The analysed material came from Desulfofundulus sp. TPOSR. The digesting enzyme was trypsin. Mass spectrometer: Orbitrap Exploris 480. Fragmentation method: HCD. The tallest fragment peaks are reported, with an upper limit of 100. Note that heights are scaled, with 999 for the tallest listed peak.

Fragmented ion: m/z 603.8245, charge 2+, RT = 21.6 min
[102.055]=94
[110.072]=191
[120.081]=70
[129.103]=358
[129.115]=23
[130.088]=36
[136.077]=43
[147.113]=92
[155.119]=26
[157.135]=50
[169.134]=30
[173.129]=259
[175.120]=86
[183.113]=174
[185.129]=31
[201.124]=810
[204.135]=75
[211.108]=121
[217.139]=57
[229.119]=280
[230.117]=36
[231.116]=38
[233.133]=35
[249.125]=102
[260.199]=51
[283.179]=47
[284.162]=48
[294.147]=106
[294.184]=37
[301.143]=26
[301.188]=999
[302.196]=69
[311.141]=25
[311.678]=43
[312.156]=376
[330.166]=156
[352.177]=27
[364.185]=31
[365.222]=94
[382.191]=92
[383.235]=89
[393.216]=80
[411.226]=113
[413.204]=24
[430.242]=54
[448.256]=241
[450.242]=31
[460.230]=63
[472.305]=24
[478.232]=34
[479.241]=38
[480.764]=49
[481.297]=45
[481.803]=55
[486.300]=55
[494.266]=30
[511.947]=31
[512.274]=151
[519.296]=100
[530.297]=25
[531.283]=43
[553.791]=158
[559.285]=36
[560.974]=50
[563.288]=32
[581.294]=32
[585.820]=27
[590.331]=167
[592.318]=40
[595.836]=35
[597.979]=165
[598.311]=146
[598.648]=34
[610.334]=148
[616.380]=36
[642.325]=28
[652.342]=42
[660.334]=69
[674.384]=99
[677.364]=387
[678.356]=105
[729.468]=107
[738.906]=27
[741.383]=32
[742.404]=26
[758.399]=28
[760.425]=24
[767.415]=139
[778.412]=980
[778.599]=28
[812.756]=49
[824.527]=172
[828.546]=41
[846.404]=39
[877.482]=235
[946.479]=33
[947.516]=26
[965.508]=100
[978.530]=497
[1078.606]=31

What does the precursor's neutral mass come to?
It comes to 1205.634 Da, via (m/z − 1.00728) × 2.

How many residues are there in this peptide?
The peptide is 12 residues long.

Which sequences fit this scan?
EVTVTSAAFPGK (0.99)

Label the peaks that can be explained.
102.055,a1
120.081,imm F
129.103,y1-H2O
130.088,y1-NH3
147.113,y1
201.124,a2
204.135,y2
211.108,b2-H2O
229.119,b2
283.179,y3-H2O
284.162,y3-NH3
301.188,y3
312.156,b3-H2O
330.166,b3
411.226,b4-H2O
430.242,y9-H2O^2
448.256,y4
480.764,y10-H2O^2
512.274,b5-H2O
519.296,y5
530.297,y11-H2O^2
590.331,y6
660.334,y7-NH3
677.364,y7
741.383,b8-H2O
778.412,y8
877.482,y9
978.530,y10

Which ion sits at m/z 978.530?
m/z: 978.530 | Ion: y10 | Description: the last 10 residues (TVTSAAFPGK), charge 1+

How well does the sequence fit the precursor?
Calc. m/z 603.8219, error +4.3 ppm.

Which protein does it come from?
HlyD family secretion protein (SAMN02745219_02155, A0A1M6HZN2, Desulfofundulus thermosubterraneus), residues 307 to 318.

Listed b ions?
b2 and b3.